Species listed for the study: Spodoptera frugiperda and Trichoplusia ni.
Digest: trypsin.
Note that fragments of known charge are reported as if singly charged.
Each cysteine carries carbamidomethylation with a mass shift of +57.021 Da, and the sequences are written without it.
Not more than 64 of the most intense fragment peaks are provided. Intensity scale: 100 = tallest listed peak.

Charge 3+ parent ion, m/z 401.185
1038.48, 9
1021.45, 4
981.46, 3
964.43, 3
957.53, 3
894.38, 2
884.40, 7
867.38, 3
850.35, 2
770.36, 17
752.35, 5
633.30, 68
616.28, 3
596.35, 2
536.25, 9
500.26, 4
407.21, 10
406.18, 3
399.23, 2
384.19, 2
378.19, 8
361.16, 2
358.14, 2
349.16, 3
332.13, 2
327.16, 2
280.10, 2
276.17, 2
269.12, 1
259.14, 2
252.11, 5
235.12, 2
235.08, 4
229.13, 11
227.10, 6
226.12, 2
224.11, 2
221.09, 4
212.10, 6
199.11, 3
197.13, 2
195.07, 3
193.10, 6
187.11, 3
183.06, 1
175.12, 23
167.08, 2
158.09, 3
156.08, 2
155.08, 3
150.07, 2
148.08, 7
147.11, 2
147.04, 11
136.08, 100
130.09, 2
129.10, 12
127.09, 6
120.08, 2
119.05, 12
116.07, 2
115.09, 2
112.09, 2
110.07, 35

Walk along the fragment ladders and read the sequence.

Given a precursor m/z of 401.185 and a charge of 3+, the neutral mass equals 1200.533 Da.

y series, read from the C-terminus, starting from water plus a proton (19.018):
y1 175.12: +156.10 = R
y2 276.17: +101.05 = T
y3 407.21: +131.04 = M
y4 536.25: +129.04 = E
y5 633.30: +97.05 = P
y6 770.36: +137.06 = H
y7 884.40: +114.04 = N
y8 981.46: +97.06 = P
y9 1038.48: +57.02 = G
Last y -> MH+ (whole peptide): 163.06 = Y

Calculated mass 1200.535 Da; matched peptide YGPNHPEMTR.

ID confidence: 0.99
Peak labels:
y1	175.12
y2	276.17
y3	407.21
y4	536.25
y5	633.30
y6	770.36
y7	884.40
y8	981.46
y9	1038.48
b2	221.09
y1-NH3	158.09
y2-NH3	259.14
y5-NH3	616.28
y6-H2O	752.35
y7-NH3	867.38
y8-NH3	964.43
y9-NH3	1021.45
a2	193.10
int. GP-CO	127.09
int. GP	155.08
int. PE-CO	199.11
int. PN	212.10
int. NH-CO	224.11
int. PE	227.10
int. HP	235.12
int. NH	252.11
int. GPN	269.12
int. PNH	349.16
int. PEM	358.14
int. GPNH	406.18
imm(H)	110.07
imm(R-NH3)	112.09
imm(Y)	136.08